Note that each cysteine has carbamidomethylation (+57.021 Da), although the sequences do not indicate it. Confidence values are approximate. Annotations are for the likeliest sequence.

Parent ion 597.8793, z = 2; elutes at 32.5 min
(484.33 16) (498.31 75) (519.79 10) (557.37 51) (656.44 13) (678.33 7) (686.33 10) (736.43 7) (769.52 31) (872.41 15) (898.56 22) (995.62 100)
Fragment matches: 995.62 -> y9+; 498.31 -> y9++; 557.37 -> y5+; 769.52 -> y7+; 898.56 -> y8+; 656.44 -> y6+
Top candidate: AKPELVPSLLK
Reliability: 50%
Runners-up: AKPEIVPSLLK (prob. 50%)
Measured neutral mass: 1193.744 Da

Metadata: The sample under study is from Arabidopsis thaliana. Experimental condition: strain: Col-0; time: 2.5 weeks growth; medium: soil, 16 hour photoperiod. The enzyme used for digestion was trypsin. Tandem mass spectra were obtained on Q Exactive.